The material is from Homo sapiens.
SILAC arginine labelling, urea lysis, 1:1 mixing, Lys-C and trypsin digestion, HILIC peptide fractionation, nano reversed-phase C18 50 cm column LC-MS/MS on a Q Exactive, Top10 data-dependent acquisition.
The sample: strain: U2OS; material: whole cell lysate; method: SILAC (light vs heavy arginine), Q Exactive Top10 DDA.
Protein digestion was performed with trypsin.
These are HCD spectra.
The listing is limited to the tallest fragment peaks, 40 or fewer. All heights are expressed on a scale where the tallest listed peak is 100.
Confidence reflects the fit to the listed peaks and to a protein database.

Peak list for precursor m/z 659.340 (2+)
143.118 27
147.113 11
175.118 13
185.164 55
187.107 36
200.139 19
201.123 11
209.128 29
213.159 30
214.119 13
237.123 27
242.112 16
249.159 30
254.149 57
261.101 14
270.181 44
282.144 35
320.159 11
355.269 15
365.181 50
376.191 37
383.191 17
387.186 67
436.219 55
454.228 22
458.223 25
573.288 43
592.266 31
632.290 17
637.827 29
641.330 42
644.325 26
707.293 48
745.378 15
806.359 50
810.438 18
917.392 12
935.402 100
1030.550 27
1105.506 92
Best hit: VLGIQ(+0.98)VDTDGSGR [90%]
Calculated mass: 1316.6572 Da
Backbone bonds with an ion: 8 of 12
Protein: DNA replication licensing factor MCM5 (MCM5, P33992)
Location: 296-308
Protein's organism: Homo sapiens
Residues the ladder does not order: V1-L2, T8-D9, G10-G12
Interpreted peaks: y1 175.118; a2 185.164; b2 213.159; b3 270.181; y4 376.191; y6 592.266; y7 707.293; y8 806.359; y9-H2O 917.392; y9 935.402; y11 1105.506